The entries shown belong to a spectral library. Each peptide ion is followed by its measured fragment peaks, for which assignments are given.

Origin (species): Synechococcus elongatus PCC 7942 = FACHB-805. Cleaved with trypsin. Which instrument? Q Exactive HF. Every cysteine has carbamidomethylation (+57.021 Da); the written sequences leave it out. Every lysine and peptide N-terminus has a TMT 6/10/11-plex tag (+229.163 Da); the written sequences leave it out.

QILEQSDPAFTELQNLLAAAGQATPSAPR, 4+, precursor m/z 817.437
115.087:7 "internal-AA-CO"
116.071:6
120.081:41 "immonium F"
136.076:10
141.102:12 "internal-PA-CO"
143.082:6 "internal-AA"
159.092:5
169.097:26 "internal-PA"
175.119:17 "y(1)"
183.150:6
185.092:5 "internal-PS"
185.128:5 "internal-LA"
186.087:10 "internal-GQ"
200.140:5 "internal-NL-CO"
211.145:6
212.140:5
213.087:6 "internal-DP"
214.144:6
228.135:7 "internal-NL"
230.170:26 "intact tag"
231.098:10 "internal-TE"
231.112:7
238.119:5
240.098:13 "internal-EQ-H2O"
242.138:8
242.150:8 "internal-LQ"
243.109:11 "internal-QN"
243.134:5 "internal-LE"
248.181:11
255.145:19 "y(2)-NH3"
257.124:10 "internal-AGQ"
258.108:6 "internal-EQ"
264.150:8 "y(5)^2+"
272.172:22 "y(2)"
284.124:9 "internal-DPA"
292.702:9
313.115:7 "internal-QSD-H2O"
316.166:9 "internal-PAF"
322.176:5
330.234:5 "a(1)"
331.125:5 "internal-QSD"
335.123:5
339.167:7
341.219:6 "internal-NLL"
343.209:6 "y(3)"
344.181:6 "internal-TEL"
356.193:13 "internal-LQN"
357.224:10
358.229:37 "b(1)"
376.276:33
392.144:10
399.202:13
417.214:6 "internal-PAFT"
421.244:11
430.241:7 "y(4)"
433.297:5
439.255:9
443.318:8 "a(2)"
469.277:6 "internal-LQNL"
471.313:67 "b(2)"
475.344:8
489.361:6
491.214:5
491.303:6
507.767:7
510.267:7 "y(5)-NH3"
527.294:69 "y(5)"
546.256:8 "internal-PAFTE"
560.397:6
570.809:11
584.317:8
584.397:68 "b(3)"
628.341:33 "y(6)"
638.371:6
659.340:6 "internal-PAFTEL"
685.445:5 "a(4)"
689.440:6
699.378:29 "y(7)"
713.440:52 "b(4)"
758.535:5
771.495:5
788.508:6
827.438:14 "y(8)"
841.498:23 "b(5)"
867.432:5 "y(9)-NH3"
884.461:50 "y(9)"
901.439:9
928.531:13 "b(6)"
951.571:5
955.496:30 "y(10)"
969.593:13
1014.525:9
1025.547:12 "b(7)-H2O"
1026.534:35 "y(11)"
1043.557:100 "b(7)"
1097.570:34 "y(12)"
1210.654:21 "y(13)"
1211.651:23 "b(9)"
1323.736:5 "y(14)"
1437.786:5 "y(15)"
Chance of being right: 99%